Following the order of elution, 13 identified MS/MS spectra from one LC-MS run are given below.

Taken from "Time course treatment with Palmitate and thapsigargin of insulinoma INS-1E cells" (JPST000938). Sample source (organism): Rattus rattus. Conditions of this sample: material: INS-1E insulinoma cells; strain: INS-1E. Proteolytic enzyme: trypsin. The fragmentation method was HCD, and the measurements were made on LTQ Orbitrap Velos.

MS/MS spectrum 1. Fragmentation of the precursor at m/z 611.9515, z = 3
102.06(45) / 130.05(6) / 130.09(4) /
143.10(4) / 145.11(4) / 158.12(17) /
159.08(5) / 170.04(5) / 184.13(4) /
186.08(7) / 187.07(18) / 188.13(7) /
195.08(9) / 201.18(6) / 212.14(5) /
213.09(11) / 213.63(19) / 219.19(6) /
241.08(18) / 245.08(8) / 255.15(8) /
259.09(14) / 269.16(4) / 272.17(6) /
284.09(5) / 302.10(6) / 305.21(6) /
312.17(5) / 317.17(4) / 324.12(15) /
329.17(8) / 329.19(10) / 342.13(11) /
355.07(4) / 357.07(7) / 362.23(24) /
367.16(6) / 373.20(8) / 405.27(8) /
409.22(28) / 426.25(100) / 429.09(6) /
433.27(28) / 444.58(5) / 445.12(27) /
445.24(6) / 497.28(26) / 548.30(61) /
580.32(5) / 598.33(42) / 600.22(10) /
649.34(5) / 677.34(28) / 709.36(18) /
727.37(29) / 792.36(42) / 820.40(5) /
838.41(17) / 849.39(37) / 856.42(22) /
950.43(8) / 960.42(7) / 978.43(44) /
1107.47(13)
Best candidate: [iTRAQ8plex]-GADEDGEEETAPGPR
Estimated probability: 99%
Next best: none in contention
Mods: an iTRAQ 8-plex tag on the N-terminus
Molecular formula: C67[13C]7H116N21[15N]O32
Calculated monoisotopic mass: 1832.8331 Da
Bond coverage: 13 of 14
Protein: Protein tweety homolog (Ttyh3, A0A0G2K0W3)
Residues whose order the peaks leave open: P14-R15
Peak labels:
- 102.06: imm. E
- 159.08: internal AD-CO
- 187.07: internal AD
- 213.63: y4++
- 241.08: internal EE-H2O
- 245.08: internal DE
- 255.15: y2-NH3+
- 259.09: internal EE
- 272.17: y2+
- 284.09: internal EDG-H2O
- 302.10: internal EDG
- 305.21: whole tag
- 312.17: y3-NH3+
- 329.19: y3+
- 362.23: b1+
- 405.27: a2+
- 409.22: y4-NH3+
- 426.25: y4+
- 433.27: b2+
- 497.28: y5+
- 548.30: b3+
- 580.32: y6-H2O+
- 598.33: y6+
- 649.34: a4+
- 677.34: b4+
- 709.36: y7-H2O+
- 727.37: y7+
- 792.36: b5+
- 838.41: y8-H2O+
- 849.39: b6+
- 856.42: y8+
- 950.43: a7+
- 960.42: b7-H2O+
- 978.43: b7+
- 1107.47: b8+

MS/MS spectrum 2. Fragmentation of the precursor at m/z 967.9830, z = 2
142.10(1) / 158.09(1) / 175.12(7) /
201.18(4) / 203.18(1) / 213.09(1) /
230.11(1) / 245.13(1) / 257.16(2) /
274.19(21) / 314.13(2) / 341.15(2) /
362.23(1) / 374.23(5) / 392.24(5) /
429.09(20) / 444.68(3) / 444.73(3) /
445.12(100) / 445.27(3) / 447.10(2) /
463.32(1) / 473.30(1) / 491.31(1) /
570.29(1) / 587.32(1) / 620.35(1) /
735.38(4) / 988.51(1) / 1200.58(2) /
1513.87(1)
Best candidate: [iTRAQ8plex]-SVEDPDQATTPTDVR
Estimated probability: 99%
Next best: none in contention
Mods: an iTRAQ 8-plex tag on the N-terminus
Molecular formula: C73[13C]7H131N22[15N]O32
Calculated monoisotopic mass: 1933.9536 Da
Bond coverage: 8 of 14
Protein: G1/S-specific cyclin-D2 (Ccnd2, Q04827)
Residues whose order the peaks leave open: P5-D6, Q7-T10, P11-D13
Peak labels:
- 158.09: y1-NH3+
- 175.12: y1+
- 257.16: y2-NH3+
- 274.19: y2+
- 314.13: internal PTD
- 341.15: internal PDQ
- 392.24: b1+
- 463.32: a2+
- 473.30: b2-H2O+
- 491.31: b2+
- 570.29: y5-NH3+
- 587.32: y5+
- 620.35: b3+
- 735.38: b4+
- 988.51: y9+
- 1200.58: y11+

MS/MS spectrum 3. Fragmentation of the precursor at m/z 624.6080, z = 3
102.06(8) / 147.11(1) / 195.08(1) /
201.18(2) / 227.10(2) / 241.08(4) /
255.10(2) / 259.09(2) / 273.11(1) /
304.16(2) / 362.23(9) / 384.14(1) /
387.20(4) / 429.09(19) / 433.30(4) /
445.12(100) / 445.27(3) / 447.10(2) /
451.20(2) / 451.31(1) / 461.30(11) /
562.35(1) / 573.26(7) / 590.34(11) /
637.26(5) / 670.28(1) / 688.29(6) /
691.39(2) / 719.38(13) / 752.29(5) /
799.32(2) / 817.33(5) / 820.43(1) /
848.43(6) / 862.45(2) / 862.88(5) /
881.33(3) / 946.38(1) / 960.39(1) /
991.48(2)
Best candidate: [iTRAQ8plex]-GIEEEEEDGEM[Oxidation]RE
Estimated probability: 90%
Next best: none in contention
Mods: an iTRAQ 8-plex tag on the N-terminus and oxidation on M11
Molecular formula: C67[13C]7H118N19[15N]O34S
Calculated monoisotopic mass: 1870.8045 Da
Bond coverage: 8 of 12
Protein: Small nuclear ribonucleoprotein F (LOC108350623, A0A8I6G815)
Residues whose order the peaks leave open: I2-E5, G9-E10
Peak labels:
- 102.06: imm. E
- 304.16: y2+
- 362.23: b1+
- 387.20: y3-CH4SO+
- 451.20: y3+
- 573.26: y5-CH4SO+
- 637.26: y5+
- 688.29: y6-CH4SO+
- 752.29: y6+
- 817.33: y7-CH4SO+
- 862.45: b5+
- 862.88: b12++
- 881.33: y7+
- 946.38: y8-CH4SO+
- 991.48: b6+

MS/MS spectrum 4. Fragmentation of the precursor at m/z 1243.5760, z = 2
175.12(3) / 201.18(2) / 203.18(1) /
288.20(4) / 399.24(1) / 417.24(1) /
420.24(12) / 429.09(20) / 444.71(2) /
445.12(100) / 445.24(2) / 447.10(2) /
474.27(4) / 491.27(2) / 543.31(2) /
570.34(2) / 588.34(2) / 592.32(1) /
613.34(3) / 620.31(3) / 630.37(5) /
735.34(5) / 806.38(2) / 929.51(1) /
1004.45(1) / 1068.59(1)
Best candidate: [iTRAQ8plex]-DAEDAM[Oxidation]DAM[Oxidation]DGAVLDGRELR
Estimated probability: 99%
Next best: none in contention
Mods: an iTRAQ 8-plex tag on the N-terminus, oxidation on M6 and oxidation on M9
Molecular formula: C92[13C]7H164N29[15N]O40S2
Calculated monoisotopic mass: 2485.1368 Da
Bond coverage: 10 of 19
Protein: Serine/arginine-rich splicing factor 2 (Srsf2, Q6PDU1)
Residues whose order the peaks leave open: M6-D10, G11-D15, G16-R17
Peak labels:
- 175.12: y1+
- 288.20: y2+
- 399.24: y3-H2O+
- 417.24: y3+
- 420.24: b1+
- 491.27: b2+
- 543.31: y10++
- 592.32: a3+
- 613.34: y5-NH3+
- 620.31: b3+
- 630.37: y5+
- 735.34: b4+
- 806.38: b5+
- 1004.45: b7-CH4SO+
- 1068.59: y10-NH3+

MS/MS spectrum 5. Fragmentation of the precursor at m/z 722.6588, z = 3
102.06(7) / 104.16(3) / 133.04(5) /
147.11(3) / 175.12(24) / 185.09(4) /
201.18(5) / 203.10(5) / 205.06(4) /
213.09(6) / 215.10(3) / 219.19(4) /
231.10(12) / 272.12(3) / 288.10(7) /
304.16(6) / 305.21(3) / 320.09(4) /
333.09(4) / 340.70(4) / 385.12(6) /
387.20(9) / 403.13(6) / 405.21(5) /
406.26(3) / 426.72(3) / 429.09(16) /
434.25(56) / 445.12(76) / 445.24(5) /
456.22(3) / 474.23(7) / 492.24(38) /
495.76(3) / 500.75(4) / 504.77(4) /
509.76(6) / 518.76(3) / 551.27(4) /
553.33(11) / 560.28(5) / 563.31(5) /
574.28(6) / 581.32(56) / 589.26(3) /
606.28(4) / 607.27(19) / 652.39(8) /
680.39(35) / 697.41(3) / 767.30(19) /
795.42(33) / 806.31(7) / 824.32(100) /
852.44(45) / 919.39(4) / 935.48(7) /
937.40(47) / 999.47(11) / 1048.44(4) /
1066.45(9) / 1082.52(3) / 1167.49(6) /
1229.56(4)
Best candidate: [iTRAQ8plex]-EFVDGM[Oxidation]TELGC[Carbamidomethyl]DSTER
Estimated probability: 99%
Next best: none in contention
Mods: an iTRAQ 8-plex tag on the N-terminus, oxidation on M6 and carbamidomethylation on C11
Molecular formula: C81[13C]7H140N23[15N]O35S2
Calculated monoisotopic mass: 2164.9560 Da
Bond coverage: 15 of 15
Protein: DCN1-like protein (Dcun1d2, A0A0U1RRP2)
Residues whose order the peaks leave open: none
Peak labels:
- 102.06: imm. E
- 133.04: imm. C(cam)
- 175.12: y1+
- 203.10: internal TE-CO
- 205.06: internal GM[Oxidation]
- 213.09: internal TE-H2O
- 215.10: internal VD
- 231.10: internal TE
- 272.12: internal VDG
- 304.16: y2+
- 305.21: whole tag
- 320.09: internal DGM[Oxidation]
- 333.09: internal GC[Carbamidomethyl]D
- 387.20: y3-H2O+
- 405.21: y3+
- 406.26: a1+
- 434.25: b1+
- 474.23: y4-H2O+
- 492.24: y4+
- 553.33: a2+
- 563.31: b2-H2O+
- 581.32: b2+
- 589.26: y5-H2O+
- 607.27: y5+
- 652.39: a3+
- 680.39: b3+
- 767.30: y6+
- 795.42: b4+
- 806.31: y7-H2O+
- 824.32: y7+
- 852.44: b5+
- 919.39: y8-H2O+
- 935.48: b6-CH4SO+
- 937.40: y8+
- 999.47: b6+
- 1048.44: y9-H2O+
- 1066.45: y9+
- 1082.52: b7-H2O+
- 1167.49: y10+
- 1229.56: b8+

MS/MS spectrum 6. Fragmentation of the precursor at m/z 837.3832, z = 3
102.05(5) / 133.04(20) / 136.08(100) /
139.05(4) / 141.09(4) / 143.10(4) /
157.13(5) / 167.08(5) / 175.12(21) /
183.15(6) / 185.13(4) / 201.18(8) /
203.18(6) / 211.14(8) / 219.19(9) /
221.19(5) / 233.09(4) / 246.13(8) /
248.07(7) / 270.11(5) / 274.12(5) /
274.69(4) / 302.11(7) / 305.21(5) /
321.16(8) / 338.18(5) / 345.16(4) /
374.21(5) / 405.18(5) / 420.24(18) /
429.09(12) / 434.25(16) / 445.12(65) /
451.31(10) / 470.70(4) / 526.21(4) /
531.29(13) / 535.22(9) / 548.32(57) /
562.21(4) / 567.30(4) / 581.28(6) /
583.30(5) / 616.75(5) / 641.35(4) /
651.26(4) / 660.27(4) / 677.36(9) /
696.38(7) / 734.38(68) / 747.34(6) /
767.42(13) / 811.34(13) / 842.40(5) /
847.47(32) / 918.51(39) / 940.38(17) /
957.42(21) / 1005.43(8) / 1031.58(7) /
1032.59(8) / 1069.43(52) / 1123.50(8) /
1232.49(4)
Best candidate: [iTRAQ8plex]-EM[Oxidation]DDEEYSC[Carbamidomethyl]IALGEPLYR
Estimated probability: 99%
Next best: none in contention
Mods: an iTRAQ 8-plex tag on the N-terminus, oxidation on M2 and carbamidomethylation on C9
Molecular formula: C100[13C]7H164N25[15N]O39S2
Calculated monoisotopic mass: 2509.1296 Da
Bond coverage: 14 of 17
Protein: PRKCA-binding protein (Pick1, Q9EP80)
Residues whose order the peaks leave open: S8-C9, P15-L16
Peak labels:
- 102.05: imm. E
- 133.04: imm. C(cam)
- 136.08: imm. Y
- 157.13: internal IA-CO
- 175.12: y1+
- 183.15: internal PL-CO
- 185.13: internal IA
- 211.14: internal PL
- 246.13: internal C[Carbamidomethyl]I-CO
- 248.07: internal SC[Carbamidomethyl]
- 274.12: internal C[Carbamidomethyl]I
- 305.21: whole tag
- 321.16: y2-NH3+
- 338.18: y2+
- 345.16: internal C[Carbamidomethyl]IA
- 374.21: internal PLY
- 434.25: b1+
- 531.29: y4-NH3+
- 548.32: y4+
- 581.28: b2+
- 677.36: y5+
- 734.38: y6+
- 747.34: b4-CH4SO+
- 811.34: b4+
- 847.47: y7+
- 918.51: y8+
- 940.38: b5+
- 1005.43: b6-CH4SO+
- 1031.58: y9+
- 1032.59: y9+ isotope
- 1069.43: b6+
- 1232.49: b7+

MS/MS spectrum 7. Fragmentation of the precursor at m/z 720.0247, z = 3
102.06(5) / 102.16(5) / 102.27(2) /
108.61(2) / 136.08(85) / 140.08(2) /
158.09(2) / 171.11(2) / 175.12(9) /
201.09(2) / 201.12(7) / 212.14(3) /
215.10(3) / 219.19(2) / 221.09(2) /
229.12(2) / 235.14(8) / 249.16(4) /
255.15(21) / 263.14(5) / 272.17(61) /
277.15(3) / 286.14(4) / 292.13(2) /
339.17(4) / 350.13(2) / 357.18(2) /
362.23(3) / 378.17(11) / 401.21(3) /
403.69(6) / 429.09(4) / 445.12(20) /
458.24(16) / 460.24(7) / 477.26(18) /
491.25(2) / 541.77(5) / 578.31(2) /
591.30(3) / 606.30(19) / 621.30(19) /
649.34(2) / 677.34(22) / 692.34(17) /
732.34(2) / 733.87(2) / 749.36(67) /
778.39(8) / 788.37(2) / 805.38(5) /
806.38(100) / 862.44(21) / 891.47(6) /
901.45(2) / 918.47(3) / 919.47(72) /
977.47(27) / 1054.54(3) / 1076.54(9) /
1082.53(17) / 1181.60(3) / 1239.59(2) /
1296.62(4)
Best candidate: [iTRAQ8plex]-GDEAELYVDIGAYGEPR
Estimated probability: 99%
Next best: none in contention
Mods: an iTRAQ 8-plex tag on the N-terminus
Molecular formula: C88[13C]7H144N23[15N]O33
Calculated monoisotopic mass: 2157.0533 Da
Bond coverage: 16 of 16
Protein: Delta(24)-sterol reductase (Dhcr24, Q5BQE6)
Residues whose order the peaks leave open: none
Peak labels:
- 102.06: imm. E
- 136.08: imm. Y
- 158.09: y1-NH3+
- 171.11: internal IG
- 175.12: y1+
- 201.09: internal EA
- 201.12: internal DI-CO
- 215.10: internal VD
- 221.09: internal YG
- 229.12: internal DI
- 235.14: internal YV-CO
- 249.16: internal LY-CO
- 255.15: y2-NH3+
- 263.14: internal YV
- 272.17: y2+
- 277.15: internal LY
- 286.14: internal DIG
- 292.13: internal GAY
- 350.13: internal YGE
- 357.18: internal DIGA
- 362.23: b1+
- 378.17: internal YVD
- 401.21: y3+
- 458.24: y4+
- 477.26: b2+
- 491.25: internal LYVD
- 578.31: a3+
- 606.30: b3+
- 621.30: y5+
- 649.34: a4+
- 677.34: b4+
- 692.34: y6+
- 732.34: y7-NH3+
- 749.36: y7+
- 778.39: a5+
- 788.37: b5-H2O+
- 806.38: b5+
- 862.44: y8+
- 891.47: a6+
- 901.45: b6-H2O+
- 919.47: b6+
- 977.47: y9+
- 1054.54: a7+
- 1076.54: y10+
- 1082.53: b7+
- 1181.60: b8+
- 1239.59: y11+
- 1296.62: b9+

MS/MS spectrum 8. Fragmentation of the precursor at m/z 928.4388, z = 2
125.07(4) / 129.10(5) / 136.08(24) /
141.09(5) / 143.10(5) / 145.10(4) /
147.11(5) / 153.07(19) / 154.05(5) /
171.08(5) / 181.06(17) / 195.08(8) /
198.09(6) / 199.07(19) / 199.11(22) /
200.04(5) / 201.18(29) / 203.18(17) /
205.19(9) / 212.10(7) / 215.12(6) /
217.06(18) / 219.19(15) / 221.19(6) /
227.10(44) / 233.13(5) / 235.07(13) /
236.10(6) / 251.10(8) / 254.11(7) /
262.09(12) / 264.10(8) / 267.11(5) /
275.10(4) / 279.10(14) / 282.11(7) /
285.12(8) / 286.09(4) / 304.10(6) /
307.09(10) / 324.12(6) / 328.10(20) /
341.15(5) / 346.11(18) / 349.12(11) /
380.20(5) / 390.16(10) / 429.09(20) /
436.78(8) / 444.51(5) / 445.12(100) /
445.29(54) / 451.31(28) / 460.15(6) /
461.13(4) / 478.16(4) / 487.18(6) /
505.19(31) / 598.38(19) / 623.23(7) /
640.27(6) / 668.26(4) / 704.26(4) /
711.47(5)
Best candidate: [Acetyl]-SSM[Oxidation]NPEYDYLFK[iTRAQ8plex]
Estimated probability: 90%
Next best: none in contention
Mods: acetylation on the N-terminus, oxidation on M3 and an iTRAQ 8-plex tag on K12
Molecular formula: C77[13C]7H122N17[15N]O27S
Calculated monoisotopic mass: 1854.8653 Da
Bond coverage: 5 of 11
Residues whose order the peaks leave open: S1-N4, P5-E6, Y7-Y9
Peak labels:
- 136.08: imm. Y
- 199.07: b2-H2O+
- 346.11: b3-H2O+
- 451.31: y1+
- 460.15: b4-H2O+
- 461.13: b4-NH3+
- 478.16: b4+
- 598.38: y2+
- 704.26: b6+
- 711.47: y3+

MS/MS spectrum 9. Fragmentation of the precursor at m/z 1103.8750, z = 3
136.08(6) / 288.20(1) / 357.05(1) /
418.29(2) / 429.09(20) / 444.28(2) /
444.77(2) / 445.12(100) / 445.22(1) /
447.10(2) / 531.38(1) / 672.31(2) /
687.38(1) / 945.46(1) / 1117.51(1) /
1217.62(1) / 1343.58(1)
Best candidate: [iTRAQ8plex]-LLNQEEGEYYNVPIPEGDEEGNVELR
Estimated probability: 90%
Next best: none in contention
Mods: an iTRAQ 8-plex tag on the N-terminus
Molecular formula: C137[13C]7H221N36[15N]O52
Calculated monoisotopic mass: 3308.5991 Da
Bond coverage: 8 of 25
Protein: Protein kinase C alpha type (Prkca, P05696)
Residues whose order the peaks leave open: N3-E8, Y9-I14, P15-E16, G17-D18, G21-E24, L25-R26
Peak labels:
- 136.08: imm. Y
- 288.20: y2+
- 418.29: b1+
- 531.38: b2+
- 672.31: y12++
- 687.38: y6+
- 945.46: y8+
- 1117.51: y10+
- 1217.62: b8+
- 1343.58: y12+

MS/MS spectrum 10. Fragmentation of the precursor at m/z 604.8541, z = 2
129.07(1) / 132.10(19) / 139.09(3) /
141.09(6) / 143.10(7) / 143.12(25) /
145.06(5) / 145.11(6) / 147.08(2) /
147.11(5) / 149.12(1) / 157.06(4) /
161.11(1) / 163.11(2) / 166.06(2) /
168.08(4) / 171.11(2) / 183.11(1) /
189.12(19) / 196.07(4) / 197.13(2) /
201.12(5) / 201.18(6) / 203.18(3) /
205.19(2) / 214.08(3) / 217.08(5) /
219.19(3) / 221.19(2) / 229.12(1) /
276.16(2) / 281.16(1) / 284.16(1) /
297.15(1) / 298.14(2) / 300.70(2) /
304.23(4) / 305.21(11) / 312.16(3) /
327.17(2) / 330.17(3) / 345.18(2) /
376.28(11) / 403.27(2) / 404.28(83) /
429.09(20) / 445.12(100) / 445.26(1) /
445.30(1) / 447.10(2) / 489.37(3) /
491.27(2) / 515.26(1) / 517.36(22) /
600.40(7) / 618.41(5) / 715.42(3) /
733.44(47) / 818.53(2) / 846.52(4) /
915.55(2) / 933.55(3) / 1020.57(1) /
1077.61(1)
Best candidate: [iTRAQ8plex]-VITDLSSGI
Estimated probability: 99%
Next best: none in contention
Mods: an iTRAQ 8-plex tag on the N-terminus
Molecular formula: C46[13C]7H93N12[15N]O18
Calculated monoisotopic mass: 1207.6967 Da
Bond coverage: 8 of 8
Protein: CMP-N-acetylneuraminate-beta-1,4-galactoside alpha-2,3-sialyltransferase (St3gal3, Q02734)
Residues whose order the peaks leave open: none
Peak labels:
- 132.10: y1+
- 145.06: internal SG
- 171.11: y2-H2O+
- 183.11: internal LS-H2O
- 189.12: y2+
- 201.12: internal LS
- 217.08: internal TD
- 229.12: internal DL
- 276.16: y3+
- 305.21: whole tag
- 312.16: internal ITD-H2O
- 330.17: internal ITD
- 345.18: y4-H2O+
- 376.28: a1+
- 404.28: b1+
- 489.37: a2+
- 517.36: b2+
- 600.40: b3-H2O+
- 618.41: b3+
- 715.42: b4-H2O+
- 733.44: b4+
- 818.53: a5+
- 846.52: b5+
- 915.55: b6-H2O+
- 933.55: b6+
- 1020.57: b7+
- 1077.61: b8+

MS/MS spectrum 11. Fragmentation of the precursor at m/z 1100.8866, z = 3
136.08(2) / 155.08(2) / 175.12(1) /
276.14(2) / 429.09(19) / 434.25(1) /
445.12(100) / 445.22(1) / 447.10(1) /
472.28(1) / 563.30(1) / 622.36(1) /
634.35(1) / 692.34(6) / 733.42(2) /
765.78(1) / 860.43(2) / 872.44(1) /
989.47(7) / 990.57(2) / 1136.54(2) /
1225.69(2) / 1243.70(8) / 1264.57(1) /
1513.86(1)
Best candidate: [iTRAQ8plex]-EEEPAEFQIDDTYSVPGVGTVVSGTTLR
Estimated probability: 90%
Next best: none in contention
Mods: an iTRAQ 8-plex tag on the N-terminus
Molecular formula: C137[13C]7H226N35[15N]O52
Calculated monoisotopic mass: 3299.6352 Da
Bond coverage: 12 of 27
Protein: GTP-binding protein 1 (Gtpbp1, D2XV59)
Residues whose order the peaks leave open: P4-A5, I9-V15, P16-V18, G19-V21, S23-L27
Peak labels:
- 136.08: imm. Y
- 175.12: y1+
- 434.25: b1+
- 472.28: y4-H2O+
- 563.30: b2+
- 622.36: y13++
- 634.35: y6+
- 692.34: b3+
- 733.42: y7+
- 860.43: b5+
- 989.47: b6+
- 990.57: y10+
- 1136.54: b7+
- 1225.69: y13-H2O+
- 1243.70: y13+
- 1264.57: b8+

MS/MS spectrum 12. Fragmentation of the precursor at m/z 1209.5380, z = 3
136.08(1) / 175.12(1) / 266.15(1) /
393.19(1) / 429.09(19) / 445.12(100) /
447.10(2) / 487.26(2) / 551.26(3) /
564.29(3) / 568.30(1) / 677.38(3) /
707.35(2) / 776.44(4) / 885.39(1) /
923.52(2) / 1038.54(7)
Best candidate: [iTRAQ8plex]-SGDLVFDPVSAFDSGEYYC[Carbamidomethyl]EAQNGYGTAM[Oxidation]R
Estimated probability: 90%
Next best: none in contention
Mods: an iTRAQ 8-plex tag on the N-terminus, carbamidomethylation on C19 and oxidation on M29
Molecular formula: C150[13C]7H228N39[15N]O55S2
Calculated monoisotopic mass: 3625.5920 Da
Bond coverage: 9 of 29
Residues whose order the peaks leave open: S1-D3, P8-Q22, N23-Y25, G26-T27, A28-M29
Peak labels:
- 136.08: imm. Y
- 175.12: y1+
- 393.19: y3+
- 487.26: y5-CH4SO+
- 551.26: y5+
- 564.29: b3+
- 677.38: b4+
- 707.35: y7-CH4SO+
- 776.44: b5+
- 885.39: y8+
- 923.52: b6+
- 1038.54: b7+

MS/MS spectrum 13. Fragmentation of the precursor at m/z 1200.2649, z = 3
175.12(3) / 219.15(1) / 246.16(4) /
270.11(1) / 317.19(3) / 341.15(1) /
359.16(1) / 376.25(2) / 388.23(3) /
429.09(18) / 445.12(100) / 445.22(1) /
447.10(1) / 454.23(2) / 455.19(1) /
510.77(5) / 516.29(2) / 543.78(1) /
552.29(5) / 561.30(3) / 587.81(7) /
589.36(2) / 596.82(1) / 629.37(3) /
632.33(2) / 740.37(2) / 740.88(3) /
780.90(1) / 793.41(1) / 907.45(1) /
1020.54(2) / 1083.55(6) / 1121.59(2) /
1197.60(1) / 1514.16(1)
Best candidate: [iTRAQ8plex]-AGGVGM[Oxidation]NLTAADTVIFVDSDFNPQNDLQAAAR
Estimated probability: 90%
Next best: none in contention
Mods: an iTRAQ 8-plex tag on the N-terminus and oxidation on M6
Molecular formula: C147[13C]7H244N43[15N]O53S
Calculated monoisotopic mass: 3597.7676 Da
Bond coverage: 14 of 31
Protein: Chromodomain helicase DNA binding protein 1-like (Chd1l, A0A8I5ZYW5)
Residues whose order the peaks leave open: G2-V4, G5-M6, A10-F21, P23-D26
Peak labels:
- 175.12: y1+
- 246.16: y2+
- 317.19: y3+
- 376.25: b1+
- 388.23: y4+
- 516.29: y5+
- 589.36: b4+
- 629.37: y6+
- 793.41: b6+
- 907.45: b7+
- 1020.54: b8+
- 1083.55: y10+
- 1121.59: b9+
- 1197.60: y11+